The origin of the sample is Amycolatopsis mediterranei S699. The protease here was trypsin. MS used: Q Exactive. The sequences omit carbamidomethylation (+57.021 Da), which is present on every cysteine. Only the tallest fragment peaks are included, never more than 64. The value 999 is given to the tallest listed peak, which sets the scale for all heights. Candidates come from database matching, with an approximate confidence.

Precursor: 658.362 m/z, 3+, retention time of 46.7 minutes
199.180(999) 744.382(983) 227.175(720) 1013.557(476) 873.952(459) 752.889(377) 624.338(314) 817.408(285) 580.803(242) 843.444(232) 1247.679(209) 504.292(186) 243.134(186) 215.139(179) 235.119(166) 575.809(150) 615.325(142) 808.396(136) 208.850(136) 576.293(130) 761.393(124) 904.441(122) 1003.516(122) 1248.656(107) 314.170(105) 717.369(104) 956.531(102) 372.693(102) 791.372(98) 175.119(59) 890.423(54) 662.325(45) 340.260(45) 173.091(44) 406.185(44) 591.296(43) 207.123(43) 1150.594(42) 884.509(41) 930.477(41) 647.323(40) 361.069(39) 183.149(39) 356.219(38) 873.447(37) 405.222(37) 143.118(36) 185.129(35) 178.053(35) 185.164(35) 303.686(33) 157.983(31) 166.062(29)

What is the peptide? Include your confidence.
LLLEAGEPHGLVPAGLACR
Confidence: confident
Competing matches: none in contention

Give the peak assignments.
175.119 (y1); 185.129 (internal LA); 199.180 (a2); 207.123 (internal PH-CO); 215.139 (internal LE-CO); 227.175 (b2); 235.119 (internal PH); 243.134 (internal LE); 314.170 (internal LEA); 340.260 (b3); 356.219 (internal LLE); 372.693 (y7^2); 405.222 (internal PHGL); 406.185 (y3); 504.292 (internal PHGLV); 575.809 (y11^2); 576.293 (y5); 624.338 (y12^2); 647.323 (y6); 717.369 (y14^2); 744.382 (y7); 752.889 (y15^2); 808.396 (y16-H2O^2); 817.408 (y16^2); 843.444 (y8); 873.952 (y17^2); 930.477 (y18^2); 956.531 (y9); 1013.557 (y10); 1150.594 (y11); 1247.679 (y12)